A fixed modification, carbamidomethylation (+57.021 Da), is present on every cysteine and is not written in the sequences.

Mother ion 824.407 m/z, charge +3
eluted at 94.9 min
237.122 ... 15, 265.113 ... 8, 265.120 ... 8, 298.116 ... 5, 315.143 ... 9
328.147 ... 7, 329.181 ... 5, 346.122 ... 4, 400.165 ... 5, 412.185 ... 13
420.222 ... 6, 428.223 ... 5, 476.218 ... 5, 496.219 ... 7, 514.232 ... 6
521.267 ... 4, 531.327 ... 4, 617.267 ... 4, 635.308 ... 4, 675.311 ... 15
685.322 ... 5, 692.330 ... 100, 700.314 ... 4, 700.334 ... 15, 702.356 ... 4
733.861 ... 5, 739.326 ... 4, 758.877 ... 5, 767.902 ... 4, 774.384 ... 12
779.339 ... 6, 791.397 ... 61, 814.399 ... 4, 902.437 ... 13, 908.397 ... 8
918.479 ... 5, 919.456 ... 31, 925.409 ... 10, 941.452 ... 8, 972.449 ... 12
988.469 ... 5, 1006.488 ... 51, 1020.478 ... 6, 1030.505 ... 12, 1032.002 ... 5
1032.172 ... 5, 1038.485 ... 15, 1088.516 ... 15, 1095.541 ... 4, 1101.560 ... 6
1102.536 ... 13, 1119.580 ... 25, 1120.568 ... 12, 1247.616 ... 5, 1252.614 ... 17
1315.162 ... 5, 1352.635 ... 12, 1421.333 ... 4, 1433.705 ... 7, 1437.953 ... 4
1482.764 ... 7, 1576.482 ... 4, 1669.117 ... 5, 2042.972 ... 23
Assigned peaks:
a(2): 237.122
b(2): 265.120
internal WQ: 315.143
internal PET: 328.147
internal QLS: 329.181
b(3): 412.185
y(4): 420.222
y(5): 521.267
y(6): 635.308
y(7)-NH3: 675.311
y(7): 692.330
b(6): 739.326
y(8): 791.397
y(9)-NH3: 902.437
y(9): 919.456
b(7): 925.409
y(10)-H2O: 988.469
y(10): 1006.488
b(8)-H2O: 1020.478
y(18)^2: 1030.505
b(8): 1038.485
y(19)-NH3^2: 1095.541
y(11)-H2O: 1101.560
y(11)-NH3: 1102.536
y(11): 1119.580
y(12): 1247.616
b(10): 1352.635
y(13): 1433.705
y(18)-NH3: 2042.972
Top hit: TYFPETWIWQLSQVGNTGSTR (0.99)
Calculated mass: 2470.1917 Da
Explained intensity: 68%
Bond coverage: 14 of 20
Neutral mass: 2470.199 Da
Order not shown by the fragments: T1-Y2, P4-T6, G18-R21

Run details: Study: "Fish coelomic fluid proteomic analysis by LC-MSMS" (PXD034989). Digestion enzyme: trypsin. Spectra from timsTOF Pro.